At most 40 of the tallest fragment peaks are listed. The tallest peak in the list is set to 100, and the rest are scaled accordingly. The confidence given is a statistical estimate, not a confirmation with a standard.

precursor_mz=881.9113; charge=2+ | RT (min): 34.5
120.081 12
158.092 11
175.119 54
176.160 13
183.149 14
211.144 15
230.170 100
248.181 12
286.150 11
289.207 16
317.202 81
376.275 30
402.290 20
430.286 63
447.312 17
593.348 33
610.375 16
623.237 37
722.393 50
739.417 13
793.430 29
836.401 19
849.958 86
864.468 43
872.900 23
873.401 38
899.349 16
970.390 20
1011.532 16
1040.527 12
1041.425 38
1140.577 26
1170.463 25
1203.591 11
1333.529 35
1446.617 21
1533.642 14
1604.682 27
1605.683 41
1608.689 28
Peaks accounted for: 175.119 = y_1 | 623.237 = y_5 | 899.349 = y_7 | 970.390 = y_8 | 1041.425 = y_9 | 1170.463 = y_10 | 1333.529 = y_11 | 1446.617 = y_12 | 317.202 = b_1 | 430.286 = b_2 | 593.348 = b_3 | 722.393 = b_4 | 793.430 = b_5 | 864.468 = b_6 | 1011.532 = b_7 | 1140.577 = b_8 | 158.092 = y_1-17 | 286.150 = y_3-17 | 289.207 = a_1 | 402.290 = a_2 | 872.900 = prec-18^2+ | 873.401 = prec-17^2+ | 120.081 = immonium F | 230.170 = whole tag
Interpretation: [+229.1629]-SLYEAAFEC[+57.0215]C[+57.0215]GAR
Confidence in the match: 99%
Theoretical neutral mass: 1761.8017 Da | Mass error: +3.6 ppm | Matched intensity: 69% | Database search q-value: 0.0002 | From protein: PAS domain-containing protein (DQK91_01835, A0A6P1ZLK2) | Neutral mass: 1761.808 Da | Order not shown by the fragments: C9-A12

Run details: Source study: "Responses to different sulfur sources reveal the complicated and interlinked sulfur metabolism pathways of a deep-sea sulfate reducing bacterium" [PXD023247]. Species: Oceanidesulfovibrio marinus. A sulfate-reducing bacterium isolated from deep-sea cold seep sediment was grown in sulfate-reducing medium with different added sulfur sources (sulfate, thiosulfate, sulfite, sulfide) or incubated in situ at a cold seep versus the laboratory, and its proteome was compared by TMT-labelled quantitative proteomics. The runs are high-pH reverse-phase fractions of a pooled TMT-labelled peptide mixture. Experimental condition: run type: fraction series; strain: CS1; material: cells. Enzymatic digestion was performed using trypsin. Acquisition details: instrument Q Exactive Plus, fragmentation HCD.